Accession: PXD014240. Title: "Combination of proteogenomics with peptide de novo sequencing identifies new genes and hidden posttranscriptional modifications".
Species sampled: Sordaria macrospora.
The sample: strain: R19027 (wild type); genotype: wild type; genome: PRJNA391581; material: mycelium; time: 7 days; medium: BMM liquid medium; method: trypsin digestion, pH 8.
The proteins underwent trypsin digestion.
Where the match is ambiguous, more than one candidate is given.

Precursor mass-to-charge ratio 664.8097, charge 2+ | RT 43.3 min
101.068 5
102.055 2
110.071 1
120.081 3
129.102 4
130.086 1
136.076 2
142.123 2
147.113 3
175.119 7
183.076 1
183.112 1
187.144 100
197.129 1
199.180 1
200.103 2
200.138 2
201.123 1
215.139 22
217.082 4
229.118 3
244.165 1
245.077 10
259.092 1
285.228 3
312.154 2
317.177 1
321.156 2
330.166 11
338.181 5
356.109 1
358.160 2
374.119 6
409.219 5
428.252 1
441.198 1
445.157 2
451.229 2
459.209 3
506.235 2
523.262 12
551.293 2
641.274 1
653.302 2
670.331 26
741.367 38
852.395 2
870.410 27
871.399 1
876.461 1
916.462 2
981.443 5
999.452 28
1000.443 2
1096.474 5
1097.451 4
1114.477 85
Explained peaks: 175.119 y1+, 338.181 y2+, 409.219 y3+, 523.262 y4+, 670.331 y5+, 741.367 y6+, 870.410 y7+, 999.452 y8+, 1114.477 y9+, 215.139 b2+, 330.166 b3+, 459.209 b4+, 321.156 y2-NH3+, 506.235 y4-NH3+, 653.302 y5-NH3+, 852.395 y7-H2O+, 981.443 y8-H2O+, 1096.474 y9-H2O+, 1097.451 y9-NH3+, 197.129 b2-H2O+, 312.154 b3-H2O+, 441.198 b4-H2O+, 641.274 b6-H2O+, 187.144 a2+, 201.123 internal-LD-CO, 217.082 internal-DE-CO, 229.118 internal-LD, 245.077 internal-DE, 259.092 internal-EE, 356.109 internal-DEE-H2O, 358.160 internal-LDE, 374.119 internal-DEE, 445.157 internal-DEEA, 102.055 E immonium, 120.081 F immonium, 136.076 Y immonium
ID: TLDEEAFNAYR (confidence 0.99)
Theoretical neutral mass: 1327.6044 Da
Precursor error: +0.3 ppm
Matched intensity: 91%
Bonds covered: 9 of 10
Species: Sordaria macrospora
Observed mass: 1327.605 Da
Termini: one end was not made by the enzyme
Order not shown by the fragments: T1-L2